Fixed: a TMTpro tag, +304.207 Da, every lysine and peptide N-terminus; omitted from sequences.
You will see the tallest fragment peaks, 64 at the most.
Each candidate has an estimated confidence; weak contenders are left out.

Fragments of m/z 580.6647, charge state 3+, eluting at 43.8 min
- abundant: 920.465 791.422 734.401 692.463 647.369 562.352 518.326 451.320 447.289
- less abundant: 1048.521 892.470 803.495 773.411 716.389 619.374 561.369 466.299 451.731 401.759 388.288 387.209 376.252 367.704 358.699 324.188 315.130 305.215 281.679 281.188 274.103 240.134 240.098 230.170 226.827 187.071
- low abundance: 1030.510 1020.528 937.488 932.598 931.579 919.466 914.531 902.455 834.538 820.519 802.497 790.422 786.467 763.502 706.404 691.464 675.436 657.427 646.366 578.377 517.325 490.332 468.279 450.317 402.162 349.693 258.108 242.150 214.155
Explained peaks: 451.320: y1, 692.463: y3, 820.519: y4, 376.252: b1, 447.289: b2, 518.326: b3, 647.369: b4, 734.401: b5, 791.422: b6, 920.465: b7, 1048.521: b8, 561.369: y2-H2O, 562.352: y2-NH3, 281.679: y2-NH3++, 675.436: y3-NH3, 803.495: y4-NH3, 716.389: b5-H2O, 773.411: b6-H2O, 902.455: b7-H2O, 1030.510: b8-H2O, 490.332: a3, 619.374: a4, 706.404: a5, 892.470: a7, 1020.528: a8, 187.071: internal GE, 214.155: internal QL-CO, 240.098: internal EQ-H2O, 242.150: internal QL, 258.108: internal EQ, 274.103: internal ESG, 315.130: internal GEQ, 402.162: internal SGEQ, 305.215: tag ion
First choice: AAAESGEQLQK
Match confidence: 99%
Calculated mass: 1738.9711 Da
Share of listed intensity explained: 79%
Bonds covered: 9 of 10
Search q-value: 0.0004
Observed mass: 1738.972 Da
Order not fixed by the main ion series: L9-Q10

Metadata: Sample from Bdellovibrio bacteriovorus HD100. Conditions of this sample: strain: HD100 and K-12 MG1655; material: cell pellet; genotype: wild type; medium: Ca/HEPES buffer. The sample was digested using trypsin. Instrument for these spectra: Orbitrap Fusion Lumos.